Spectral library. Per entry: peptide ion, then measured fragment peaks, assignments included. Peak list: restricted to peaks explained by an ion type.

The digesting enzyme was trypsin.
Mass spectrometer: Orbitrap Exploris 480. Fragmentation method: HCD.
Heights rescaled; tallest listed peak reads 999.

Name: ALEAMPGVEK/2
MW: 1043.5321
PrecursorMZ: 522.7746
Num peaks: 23
102.055 54 imm E
104.053 70 imm M
129.103 33 y1-H2O
157.134 818 a2
185.129 433 b2
201.088 53 EA internal
215.140 50 LE-CO internal
243.134 91 LE internal
254.151 41 PGV internal
258.146 31 y2-H2O
265.153 76 y5^2
276.156 59 y2
314.172 127 b3
375.225 33 y3
383.193 125 PGVE internal
385.208 54 b4
432.245 69 y4
511.288 54 y5-H2O
529.298 999 y5
660.339 240 y6
731.376 415 y7
842.411 138 y8-H2O
860.420 700 y8
Match confidence: almost certain

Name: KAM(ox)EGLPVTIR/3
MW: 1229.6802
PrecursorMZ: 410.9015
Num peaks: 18
102.055 123 imm E
169.134 259 PV-CO internal
175.120 250 y1
197.129 335 PV internal
215.140 76 TI internal
267.124 91 b5^2
293.190 697 y5^2
298.175 82 PVT internal
389.251 718 y3
469.241 75 b5-CH4SO
476.217 102 b4
488.319 451 y4
515.230 109 b5-H2O
533.240 416 b5
582.325 139 b6-CH4SO
585.373 999 y5
618.330 108 a6
646.323 518 b6
Match confidence: almost certain

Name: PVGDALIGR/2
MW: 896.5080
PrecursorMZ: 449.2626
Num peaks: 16
169.134 534 a2
175.119 22 y1
197.129 148 b2
232.140 25 y2
254.150 23 b3
328.197 10 y3-NH3
345.224 31 y3
357.177 22 GDAL internal
369.177 36 b4
458.309 45 y4
529.346 213 y5
644.372 54 y6
683.384 15 y7-H2O
684.371 11 y7-NH3
701.395 999 y7
800.463 399 y8
Match confidence: almost certain

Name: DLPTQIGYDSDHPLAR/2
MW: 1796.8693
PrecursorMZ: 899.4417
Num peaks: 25
175.120 52 y1
199.108 74 PT internal
201.124 98 a2
229.119 59 b2
309.156 146 PTQ-H2O internal
327.167 292 PTQ internal
440.253 112 LPTQ internal
456.294 249 y4
537.271 75 b5-H2O
555.276 83 b5
593.353 276 y5
668.366 78 b6
677.826 89 y12-NH3^2
686.338 69 y12^2
736.859 81 y13^2
776.387 80 y14-H2O^2
785.388 999 y14^2
795.412 135 y7
841.934 50 y15^2
910.440 138 y8
1073.505 152 y9
1130.524 806 y10
1243.606 302 y11
1371.668 79 y12
1569.775 47 y14
Match confidence: almost certain